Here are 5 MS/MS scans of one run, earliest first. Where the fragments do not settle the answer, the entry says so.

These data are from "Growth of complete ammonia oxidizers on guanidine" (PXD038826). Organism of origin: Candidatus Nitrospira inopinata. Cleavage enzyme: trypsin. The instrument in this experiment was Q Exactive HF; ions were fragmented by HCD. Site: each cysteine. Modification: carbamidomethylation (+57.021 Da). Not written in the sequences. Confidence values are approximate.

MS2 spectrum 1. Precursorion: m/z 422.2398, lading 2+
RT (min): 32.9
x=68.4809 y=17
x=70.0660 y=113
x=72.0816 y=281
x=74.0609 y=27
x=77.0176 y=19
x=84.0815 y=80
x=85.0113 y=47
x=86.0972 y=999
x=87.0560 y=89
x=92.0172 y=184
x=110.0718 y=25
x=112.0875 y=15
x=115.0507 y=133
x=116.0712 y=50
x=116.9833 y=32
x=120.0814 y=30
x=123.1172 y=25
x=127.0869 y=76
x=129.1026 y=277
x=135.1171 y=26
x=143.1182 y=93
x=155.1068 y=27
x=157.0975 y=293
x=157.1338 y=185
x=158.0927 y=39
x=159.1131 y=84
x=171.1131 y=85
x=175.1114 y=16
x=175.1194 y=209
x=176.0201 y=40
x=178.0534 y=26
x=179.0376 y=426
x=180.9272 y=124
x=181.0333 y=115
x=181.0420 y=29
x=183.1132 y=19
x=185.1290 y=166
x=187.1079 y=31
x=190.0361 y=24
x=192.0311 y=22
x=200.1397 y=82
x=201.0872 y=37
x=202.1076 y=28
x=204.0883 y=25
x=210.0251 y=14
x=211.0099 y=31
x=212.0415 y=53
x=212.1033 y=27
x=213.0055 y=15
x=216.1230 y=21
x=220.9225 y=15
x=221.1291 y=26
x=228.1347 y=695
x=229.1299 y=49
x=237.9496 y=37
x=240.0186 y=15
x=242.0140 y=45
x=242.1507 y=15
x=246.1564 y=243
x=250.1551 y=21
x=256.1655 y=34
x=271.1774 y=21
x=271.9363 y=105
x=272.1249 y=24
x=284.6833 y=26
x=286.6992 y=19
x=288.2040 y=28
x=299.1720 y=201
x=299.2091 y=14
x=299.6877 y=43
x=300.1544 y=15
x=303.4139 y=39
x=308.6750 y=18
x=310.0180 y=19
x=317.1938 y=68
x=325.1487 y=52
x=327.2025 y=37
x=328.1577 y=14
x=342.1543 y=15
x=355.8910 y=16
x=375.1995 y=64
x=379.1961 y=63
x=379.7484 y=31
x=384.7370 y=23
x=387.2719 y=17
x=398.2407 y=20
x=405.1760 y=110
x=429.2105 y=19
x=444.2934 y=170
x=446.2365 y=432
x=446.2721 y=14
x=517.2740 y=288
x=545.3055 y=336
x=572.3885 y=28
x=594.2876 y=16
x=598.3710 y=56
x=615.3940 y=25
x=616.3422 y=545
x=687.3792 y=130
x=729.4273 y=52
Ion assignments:
  175.1194 y1 +R
  246.1564 y2 +A
  317.1938 y3 +A
  446.2365 y4 +E
  517.2740 y5 +A
  616.3422 y6 +V
  308.6750 y6²⁺
  687.3792 y7 +A
  157.0975 b1 +(+43.01)-L
  228.1347 b2 +A
  327.2025 b3 +V
  398.2407 b4 +A
  158.0927 y1-NH3
  229.1299 y2-NH3
  429.2105 y4-NH3
  129.1026 a1
  200.1397 a2
  299.2091 a3
  143.1182 internal AV-CO
  171.1131 internal AV
  201.0872 internal AE
  242.1507 internal AVA
  272.1249 internal AEA
  300.1544 internal VAE
  72.0816 Imm-V
  86.0972 Imm-L/I
  112.0875 Imm-R-NH3
Possible sequences:
- (+43.01)-LAVAEAAR (fairly high, 85%)

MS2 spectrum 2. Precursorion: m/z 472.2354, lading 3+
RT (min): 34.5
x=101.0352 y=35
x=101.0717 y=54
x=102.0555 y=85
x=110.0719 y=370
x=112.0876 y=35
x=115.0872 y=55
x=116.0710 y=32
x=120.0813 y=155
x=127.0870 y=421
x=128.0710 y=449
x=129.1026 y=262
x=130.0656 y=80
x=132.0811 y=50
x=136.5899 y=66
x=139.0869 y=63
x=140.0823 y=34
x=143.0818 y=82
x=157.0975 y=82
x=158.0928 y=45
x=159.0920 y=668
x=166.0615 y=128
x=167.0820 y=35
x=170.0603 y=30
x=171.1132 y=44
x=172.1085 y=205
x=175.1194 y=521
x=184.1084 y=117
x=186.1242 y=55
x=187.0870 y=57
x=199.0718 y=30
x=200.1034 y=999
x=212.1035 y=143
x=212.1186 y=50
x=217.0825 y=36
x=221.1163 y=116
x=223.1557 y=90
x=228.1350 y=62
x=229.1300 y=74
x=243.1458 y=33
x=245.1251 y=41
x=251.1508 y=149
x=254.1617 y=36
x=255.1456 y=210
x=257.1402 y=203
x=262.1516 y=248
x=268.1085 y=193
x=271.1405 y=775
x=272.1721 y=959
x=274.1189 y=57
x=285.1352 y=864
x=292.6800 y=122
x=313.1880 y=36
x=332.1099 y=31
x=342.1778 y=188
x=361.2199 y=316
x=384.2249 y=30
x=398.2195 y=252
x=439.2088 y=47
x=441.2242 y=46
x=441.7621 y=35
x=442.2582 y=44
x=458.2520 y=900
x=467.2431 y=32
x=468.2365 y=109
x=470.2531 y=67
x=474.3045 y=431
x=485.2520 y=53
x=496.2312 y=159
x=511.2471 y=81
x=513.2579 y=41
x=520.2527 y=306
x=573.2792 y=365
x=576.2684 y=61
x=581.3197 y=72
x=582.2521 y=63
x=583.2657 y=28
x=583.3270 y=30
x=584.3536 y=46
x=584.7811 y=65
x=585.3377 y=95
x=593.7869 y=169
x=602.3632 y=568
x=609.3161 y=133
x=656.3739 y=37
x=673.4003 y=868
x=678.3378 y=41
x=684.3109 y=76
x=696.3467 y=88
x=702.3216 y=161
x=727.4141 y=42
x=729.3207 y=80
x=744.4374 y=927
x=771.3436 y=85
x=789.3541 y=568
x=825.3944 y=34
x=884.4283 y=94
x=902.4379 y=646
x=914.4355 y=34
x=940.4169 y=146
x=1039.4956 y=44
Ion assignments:
  175.1194 y1 +R
  272.1721 y2 +P
  136.5899 y2²⁺
  458.2520 y3 +W
  573.2792 y4 +D
  702.3216 y5 +E
  789.3541 y6 +S
  902.4379 y7 +L
  1039.4956 y8 +H
  520.2527 y8²⁺
  593.7869 y9²⁺ +F
  229.1300 b2 +GK(+43.01)
  513.2579 b4 +FH
  158.0928 y1-NH3
  254.1617 y2-H2O
  255.1456 y2-NH3
  441.2242 y3-NH3
  221.1163 y3-NH3²⁺
  684.3109 y5-H2O
  771.3436 y6-H2O
  884.4283 y7-H2O
  511.2471 y8-H2O²⁺
  584.7811 y9-H2O²⁺
  212.1035 b2-NH3
  496.2312 b4-NH3
  609.3161 b5-NH3
  696.3467 b6-NH3
  825.3944 b7-NH3
  940.4169 b8-NH3
  199.0718 internal SE-H2O
  217.0825 internal SE
  223.1557 internal HL-CO
  251.1508 internal HL
  257.1402 internal FH-CO
  285.1352 internal FH
  332.1099 internal SED
  398.2195 internal FHL
  485.2520 internal FHLS
  102.0555 Imm-E
  110.0719 Imm-H
  112.0876 Imm-R-NH3
  120.0813 Imm-F
  159.0920 Imm-W
Possible sequences:
- GK(+43.01)FHLSEDWPR (medium, 70%)
- (+43.01)-GKFHLSEDWPR (very low, 15%)

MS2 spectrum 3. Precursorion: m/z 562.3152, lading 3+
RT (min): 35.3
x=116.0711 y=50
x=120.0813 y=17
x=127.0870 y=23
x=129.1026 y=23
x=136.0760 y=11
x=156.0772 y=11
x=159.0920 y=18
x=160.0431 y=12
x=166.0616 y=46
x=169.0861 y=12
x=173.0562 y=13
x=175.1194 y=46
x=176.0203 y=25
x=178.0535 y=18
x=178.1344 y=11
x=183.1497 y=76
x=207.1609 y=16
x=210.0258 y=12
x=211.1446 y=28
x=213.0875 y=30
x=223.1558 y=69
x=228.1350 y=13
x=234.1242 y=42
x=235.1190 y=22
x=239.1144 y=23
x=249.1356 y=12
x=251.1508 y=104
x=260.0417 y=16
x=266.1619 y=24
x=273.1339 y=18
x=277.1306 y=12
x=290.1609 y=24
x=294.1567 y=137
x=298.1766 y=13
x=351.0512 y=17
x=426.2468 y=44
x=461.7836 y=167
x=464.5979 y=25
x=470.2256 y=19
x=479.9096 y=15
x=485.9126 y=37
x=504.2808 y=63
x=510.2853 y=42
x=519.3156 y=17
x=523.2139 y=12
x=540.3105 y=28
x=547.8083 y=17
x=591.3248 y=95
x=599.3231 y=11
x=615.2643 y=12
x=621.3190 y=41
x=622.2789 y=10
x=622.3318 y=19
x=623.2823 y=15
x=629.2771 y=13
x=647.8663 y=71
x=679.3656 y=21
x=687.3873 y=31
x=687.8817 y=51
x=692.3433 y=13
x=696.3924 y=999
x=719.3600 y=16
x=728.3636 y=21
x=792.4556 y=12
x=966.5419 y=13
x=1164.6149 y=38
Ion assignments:
  175.1194 y1 +R
  426.2468 y4 +PGP
  696.3924 y6 +NR
  461.7836 y8²⁺ +LL
  547.8083 y10²⁺ +GD
  647.8663 y12²⁺ +IS
  464.5979 y13³⁺ +P
  510.2853 y14³⁺ +H
  294.1567 b2 +(+43.01)-LH
  591.3248 b5 +PIS
  679.3656 y6-NH3
  792.4556 y7-NH3
  1164.6149 y11-NH3
  687.3873 y13-H2O²⁺
  687.8817 y13-NH3²⁺
  129.1026 a1
  266.1619 a2
  173.0562 internal GD
  183.1497 internal PI-CO
  211.1446 internal PI
  228.1350 internal LN
  235.1190 internal HP
  298.1766 internal PIS
  470.2256 internal PISGD
Possible sequences:
- (+43.01)-LHPISGDLLNRPGPR (fairly high, 85%)

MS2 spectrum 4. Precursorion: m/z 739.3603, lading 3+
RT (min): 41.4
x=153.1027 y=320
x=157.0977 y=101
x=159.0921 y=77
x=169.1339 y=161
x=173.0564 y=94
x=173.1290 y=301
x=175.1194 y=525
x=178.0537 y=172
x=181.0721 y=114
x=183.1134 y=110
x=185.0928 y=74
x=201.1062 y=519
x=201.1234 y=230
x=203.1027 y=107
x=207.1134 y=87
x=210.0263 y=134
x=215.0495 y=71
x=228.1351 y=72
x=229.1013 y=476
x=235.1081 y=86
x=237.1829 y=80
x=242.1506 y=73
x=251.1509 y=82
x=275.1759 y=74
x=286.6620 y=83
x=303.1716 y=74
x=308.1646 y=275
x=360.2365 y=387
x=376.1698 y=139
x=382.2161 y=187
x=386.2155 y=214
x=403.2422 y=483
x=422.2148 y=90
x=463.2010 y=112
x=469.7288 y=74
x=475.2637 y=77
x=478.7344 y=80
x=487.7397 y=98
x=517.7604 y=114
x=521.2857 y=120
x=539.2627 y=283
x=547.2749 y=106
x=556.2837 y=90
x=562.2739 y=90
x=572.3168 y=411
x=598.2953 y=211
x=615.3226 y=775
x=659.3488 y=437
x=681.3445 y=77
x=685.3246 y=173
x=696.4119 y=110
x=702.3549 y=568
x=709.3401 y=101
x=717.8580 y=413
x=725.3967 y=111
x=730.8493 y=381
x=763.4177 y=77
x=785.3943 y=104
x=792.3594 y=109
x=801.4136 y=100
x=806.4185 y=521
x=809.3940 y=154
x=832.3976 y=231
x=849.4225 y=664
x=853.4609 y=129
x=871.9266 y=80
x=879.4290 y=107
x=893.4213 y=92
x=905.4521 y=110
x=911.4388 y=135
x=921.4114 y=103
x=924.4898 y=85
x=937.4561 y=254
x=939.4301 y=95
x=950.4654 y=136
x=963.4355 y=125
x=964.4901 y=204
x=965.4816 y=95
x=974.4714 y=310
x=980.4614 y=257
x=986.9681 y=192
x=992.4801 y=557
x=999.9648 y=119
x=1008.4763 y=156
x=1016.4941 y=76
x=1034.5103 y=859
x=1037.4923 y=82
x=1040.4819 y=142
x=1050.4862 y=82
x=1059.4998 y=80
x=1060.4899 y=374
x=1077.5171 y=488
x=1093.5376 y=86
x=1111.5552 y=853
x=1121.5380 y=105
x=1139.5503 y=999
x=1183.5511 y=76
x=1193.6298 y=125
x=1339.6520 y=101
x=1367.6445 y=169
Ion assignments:
  175.1194 y1 +R
  403.2422 y3 +GK(+43.01)
  615.3226 y5 +PD
  308.1646 y5²⁺
  702.3549 y6 +S
  849.4225 y7 +F
  980.4614 y8 +M
  1077.5171 y9 +P
  539.2627 y9²⁺
  1008.4763 y17²⁺
  201.1234 b2 +VT
  905.4521 b8
  992.4801 b9 +S
  1139.5503 b10 +F
  1367.6445 b12 +PM
  386.2155 y3-NH3
  598.2953 y5-NH3
  685.3246 y6-NH3
  832.3976 y7-NH3
  963.4355 y8-NH3
  1059.4998 y9-H2O
  1060.4899 y9-NH3
  999.9648 y17-NH3²⁺
  1050.4862 y18-NH3²⁺
  183.1134 b2-H2O
  974.4714 b9-H2O
  487.7397 b9-H2O²⁺
  1121.5380 b10-H2O
  173.1290 a2
  964.4901 a9
  1111.5552 a10
  1339.6520 a12
  157.0977 internal SP-CO
  173.0564 internal DG
  185.0928 internal SP
  201.1062 internal PM-CO
  203.1027 internal TT
  207.1134 internal SF-CO
  229.1013 internal PM
  235.1081 internal SF
  376.1698 internal FPM
  463.2010 internal SFPM
Possible sequences:
- VTTEGRFNSFPMFSPDGK(+43.01)R (fairly high, 90%)

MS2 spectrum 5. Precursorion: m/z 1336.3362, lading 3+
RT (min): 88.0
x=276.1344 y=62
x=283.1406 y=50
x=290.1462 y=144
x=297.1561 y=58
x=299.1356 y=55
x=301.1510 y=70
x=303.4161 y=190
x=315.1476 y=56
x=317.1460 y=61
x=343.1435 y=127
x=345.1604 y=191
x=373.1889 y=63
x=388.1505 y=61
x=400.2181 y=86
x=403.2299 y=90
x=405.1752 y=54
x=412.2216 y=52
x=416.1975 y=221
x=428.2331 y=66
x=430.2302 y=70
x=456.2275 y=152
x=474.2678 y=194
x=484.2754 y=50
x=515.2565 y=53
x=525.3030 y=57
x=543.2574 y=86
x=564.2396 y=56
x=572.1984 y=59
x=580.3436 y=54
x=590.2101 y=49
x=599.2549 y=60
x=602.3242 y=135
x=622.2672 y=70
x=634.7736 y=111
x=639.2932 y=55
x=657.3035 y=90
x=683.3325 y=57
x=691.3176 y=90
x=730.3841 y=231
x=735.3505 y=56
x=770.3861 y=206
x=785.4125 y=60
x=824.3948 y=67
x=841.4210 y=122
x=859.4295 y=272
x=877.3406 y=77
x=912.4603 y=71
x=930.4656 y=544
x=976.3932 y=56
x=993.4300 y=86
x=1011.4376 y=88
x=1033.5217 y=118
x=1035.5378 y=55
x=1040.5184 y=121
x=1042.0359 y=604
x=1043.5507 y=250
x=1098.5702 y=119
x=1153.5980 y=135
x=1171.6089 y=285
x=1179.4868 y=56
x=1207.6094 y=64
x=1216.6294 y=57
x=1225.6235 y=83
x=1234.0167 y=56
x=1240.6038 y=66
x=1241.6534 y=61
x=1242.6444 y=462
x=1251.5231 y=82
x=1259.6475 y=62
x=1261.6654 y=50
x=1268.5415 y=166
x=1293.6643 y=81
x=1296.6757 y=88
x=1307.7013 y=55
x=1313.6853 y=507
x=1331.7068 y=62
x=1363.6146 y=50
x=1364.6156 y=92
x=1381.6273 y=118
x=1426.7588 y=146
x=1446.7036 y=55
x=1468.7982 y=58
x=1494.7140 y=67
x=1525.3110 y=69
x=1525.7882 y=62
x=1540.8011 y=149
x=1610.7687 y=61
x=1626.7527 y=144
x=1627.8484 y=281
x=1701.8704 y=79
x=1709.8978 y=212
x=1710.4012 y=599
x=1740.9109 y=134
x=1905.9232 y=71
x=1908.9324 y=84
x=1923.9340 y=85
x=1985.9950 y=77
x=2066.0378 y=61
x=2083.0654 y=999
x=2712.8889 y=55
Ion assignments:
  290.1462 y2 +DR
  403.2299 y3 +L
  474.2678 y4 +A
  602.3242 y5 +Q
  730.3841 y6 +Q
  859.4295 y7 +E
  930.4656 y8 +A
  1043.5507 y9 +L
  1171.6089 y10 +Q
  1242.6444 y11 +A
  1313.6853 y12 +A
  1426.7588 y13 +L
  1540.8011 y14 +N
  1627.8484 y15 +S
  1740.9109 y16 +L
  1985.9950 y19 +GGM
  2083.0654 y20 +P
  1042.0359 y20²⁺
  1098.5702 y21²⁺ +I
  276.1344 b2 +QF
  405.1752 b3 +E
  1011.4376 b9
  1268.5415 b12 +DAA
  1381.6273 b13 +I
  1494.7140 b14 +L
  1923.9340 b18
  841.4210 y7-H2O
  912.4603 y8-H2O
  1153.5980 y10-H2O
  1225.6235 y11-NH3
  2066.0378 y20-NH3
  1033.5217 y20-NH3²⁺
  388.1505 b3-NH3
  590.2101 b5-NH3
  993.4300 b9-H2O
  1179.4868 b11-H2O
  1251.5231 b12-NH3
  1363.6146 b13-H2O
  1364.6156 b13-NH3
  1905.9232 b18-H2O
  299.1356 internal TSQ-H2O
  317.1460 internal TSQ
  343.1435 internal PGGM
  430.2302 internal LTSQ
  456.2275 internal PGGML
  543.2574 internal PGGMLS
Possible sequences:
- QFESDFTGVDAAILTSQIPGGMLSNLAAQLAEQQALDR with an M+1 precursor (high, 98%)